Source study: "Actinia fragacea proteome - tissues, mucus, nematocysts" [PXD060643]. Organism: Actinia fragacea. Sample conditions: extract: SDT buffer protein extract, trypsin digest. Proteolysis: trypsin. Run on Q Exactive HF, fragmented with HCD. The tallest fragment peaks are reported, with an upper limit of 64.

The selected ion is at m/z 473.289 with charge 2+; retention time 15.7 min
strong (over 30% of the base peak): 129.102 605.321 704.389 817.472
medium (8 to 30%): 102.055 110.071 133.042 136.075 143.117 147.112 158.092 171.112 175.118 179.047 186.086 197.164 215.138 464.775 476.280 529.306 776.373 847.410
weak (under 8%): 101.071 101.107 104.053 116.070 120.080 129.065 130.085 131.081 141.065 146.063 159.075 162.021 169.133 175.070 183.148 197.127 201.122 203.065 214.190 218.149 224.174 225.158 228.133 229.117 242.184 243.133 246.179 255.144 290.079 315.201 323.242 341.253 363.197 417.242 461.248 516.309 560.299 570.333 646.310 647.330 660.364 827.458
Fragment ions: 101.107 (a1); 102.055 (immonium E); 158.092 (y1-17); 175.118 (y1); 214.190 (a2); 224.174 (b2-18); 225.158 (b2-17); 242.184 (b2); 323.242 (b3-18); 341.253 (b3); 363.197 (y3); 464.775 (precursor-17(2+)); 476.280 (y4); 605.321 (y5); 704.389 (y6); 817.472 (y7)
Likeliest peptide: KLVELTSR
Estimated confidence: 0.99
Molecular formula: C41H76N12O13
Theoretical neutral mass: 944.5655 Da
Backbone bonds with an ion: 6 of 7
Protein: Rootletin-like isoform X1 (LOC116290534, A0A6P8HCS5)
Residues: 2000-2007
Measured neutral mass: 944.563 Da
Order taken from the database: T6-S7